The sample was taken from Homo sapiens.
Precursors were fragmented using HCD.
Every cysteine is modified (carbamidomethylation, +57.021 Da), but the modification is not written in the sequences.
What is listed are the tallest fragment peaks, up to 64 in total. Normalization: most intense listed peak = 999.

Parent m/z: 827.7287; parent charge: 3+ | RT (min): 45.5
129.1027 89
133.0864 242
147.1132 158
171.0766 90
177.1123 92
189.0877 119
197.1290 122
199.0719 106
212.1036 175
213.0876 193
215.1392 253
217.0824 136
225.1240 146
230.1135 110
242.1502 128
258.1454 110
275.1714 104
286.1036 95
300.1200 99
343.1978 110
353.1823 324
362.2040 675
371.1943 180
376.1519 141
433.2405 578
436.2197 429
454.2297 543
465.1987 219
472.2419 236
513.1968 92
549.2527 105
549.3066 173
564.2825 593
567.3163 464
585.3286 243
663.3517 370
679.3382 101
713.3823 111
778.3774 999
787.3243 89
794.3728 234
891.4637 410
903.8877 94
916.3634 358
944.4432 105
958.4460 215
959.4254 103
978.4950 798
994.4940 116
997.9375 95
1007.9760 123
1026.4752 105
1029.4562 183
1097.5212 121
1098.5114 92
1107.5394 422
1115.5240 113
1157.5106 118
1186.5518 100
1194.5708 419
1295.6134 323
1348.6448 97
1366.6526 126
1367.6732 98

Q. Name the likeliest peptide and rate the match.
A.
- ELQTIQEDSAATSESLDVMASQK: near certain

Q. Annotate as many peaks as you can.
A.
129.1027 → y1-H2O
147.1132 → y1
171.0766 → internal TS-H2O
189.0877 → internal TS
199.0719 → internal SE-H2O
212.1036 → internal QT-H2O
215.1392 → a2
217.0824 → internal SE
225.1240 → b2-H2O
230.1135 → internal QT
242.1502 → internal LQ
258.1454 → y2-NH3
275.1714 → y2
343.1978 → a3
353.1823 → b3-H2O
362.2040 → y3
371.1943 → b3
433.2405 → y4
454.2297 → b4-H2O
472.2419 → b4
564.2825 → y5
567.3163 → b5-H2O
585.3286 → b5
663.3517 → y6
713.3823 → b6
778.3774 → y7
891.4637 → y8
978.4950 → y9
1026.4752 → b9-H2O
1097.5212 → b10-H2O
1107.5394 → y10
1115.5240 → b10
1186.5518 → b11
1194.5708 → y11
1295.6134 → y12
1348.6448 → y13-H2O
1366.6526 → y13

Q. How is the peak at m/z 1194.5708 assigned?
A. m/z 1194.5708: y11, the last 11 residues (SESLDVMASQK), charge 1+.

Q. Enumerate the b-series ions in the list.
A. b3, b4, b5, b6, b10 and b11.

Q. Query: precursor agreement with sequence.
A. Using the theoretical m/z of 827.7269, one obtains an error of +2.2 ppm.

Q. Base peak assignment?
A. What appears at m/z 778.3774 is y7, namely the last 7 residues (DVMASQK), charge 1+.